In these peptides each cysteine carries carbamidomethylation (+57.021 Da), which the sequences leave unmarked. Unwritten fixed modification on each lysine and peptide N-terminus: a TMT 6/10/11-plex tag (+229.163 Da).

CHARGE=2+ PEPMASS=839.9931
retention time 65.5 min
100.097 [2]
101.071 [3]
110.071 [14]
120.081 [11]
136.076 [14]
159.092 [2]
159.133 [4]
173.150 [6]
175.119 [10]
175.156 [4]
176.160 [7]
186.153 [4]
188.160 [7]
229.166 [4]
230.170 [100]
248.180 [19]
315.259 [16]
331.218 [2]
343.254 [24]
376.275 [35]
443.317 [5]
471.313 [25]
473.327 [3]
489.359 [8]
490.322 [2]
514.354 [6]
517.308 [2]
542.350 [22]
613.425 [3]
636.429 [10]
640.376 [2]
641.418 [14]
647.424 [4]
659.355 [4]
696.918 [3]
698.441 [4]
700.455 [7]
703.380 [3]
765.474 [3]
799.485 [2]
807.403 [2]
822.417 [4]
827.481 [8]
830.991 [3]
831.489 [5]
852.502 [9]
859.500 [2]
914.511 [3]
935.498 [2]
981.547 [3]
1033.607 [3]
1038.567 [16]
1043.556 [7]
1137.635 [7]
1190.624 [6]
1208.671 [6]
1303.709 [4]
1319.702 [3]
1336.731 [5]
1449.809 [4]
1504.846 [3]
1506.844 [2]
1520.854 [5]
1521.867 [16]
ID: LQAVGESEFLK (prob. 0.99)
Modifications: only the fixed ones
Molecular formula: C71[13C]8H129N15[15N]2O22
Protein match: Huntingtin-interacting protein 1 (HIP1, A0A669BYY4)
Observed mass: 1677.972 Da
Order not fixed by the main ion series: none
Assignments:
101.071	Imm-Q
120.081	Imm-F
230.170	intact tag
315.259	a1
343.254	b1
376.275	y1
443.317	a2
471.313	b2
489.359	y2
514.354	a3
542.350	b3
613.425	a4
636.429	y3
641.418	b4
698.441	b5
765.474	y4
799.485	a6
827.481	b6
830.991	parent-H2O 2+
831.489	parent-H2O 2+ isotope
852.502	y5
914.511	b7
981.547	y6
1038.567	y7
1043.556	b8
1137.635	y8
1190.624	b9
1208.671	y9
1303.709	b10
1319.702	y10-NH3
1336.731	y10

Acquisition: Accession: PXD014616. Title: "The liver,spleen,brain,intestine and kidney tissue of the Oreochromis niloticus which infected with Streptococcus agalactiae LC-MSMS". The sample analysed here came from Oreochromis niloticus niloticus. Protein cleavage by trypsin. Instrument: Q Exactive, HCD.